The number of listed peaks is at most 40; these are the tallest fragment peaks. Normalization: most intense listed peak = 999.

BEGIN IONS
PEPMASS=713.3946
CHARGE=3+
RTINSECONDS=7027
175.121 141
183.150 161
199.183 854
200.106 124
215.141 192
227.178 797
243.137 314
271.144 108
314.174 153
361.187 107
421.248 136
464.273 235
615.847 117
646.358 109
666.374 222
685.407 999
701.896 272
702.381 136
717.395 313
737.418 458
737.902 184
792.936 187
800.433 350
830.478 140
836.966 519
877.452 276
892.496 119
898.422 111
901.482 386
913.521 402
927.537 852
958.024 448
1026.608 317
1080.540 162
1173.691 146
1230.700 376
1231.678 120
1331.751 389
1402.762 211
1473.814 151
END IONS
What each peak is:
* 175.121 = y1
* 646.358 = y5
* 717.395 = y6
* 830.478 = y7
* 927.537 = y8
* 464.273 = y8 2+
* 898.422 = b9
* 1080.540 = b11-H2O
Peptide matches:
#1 EPTPSIASDISLPIATQELR (90%)
Formula: C93H156N24O33; Calculated monoisotopic mass: 2137.1267 Da; Precursor error: +16.5 ppm; Share of listed intensity explained: 17%; Backbone bonds with an ion: 6 of 19; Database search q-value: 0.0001; Source protein: Extended synaptotagmin-2 (ESYT2, A0FGR8); Residues: 751-770; Taxon: Homo sapiens; Residues whose order the peaks leave open: E1-D9, I10-L12, T16-L19

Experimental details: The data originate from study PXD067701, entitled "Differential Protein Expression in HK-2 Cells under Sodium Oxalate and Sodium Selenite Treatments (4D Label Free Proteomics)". In terms of species, the sample is from Homo sapiens. Proteins were digested with trypsin. Mass spectrometer: Q Exactive. Fragmentation method: HCD.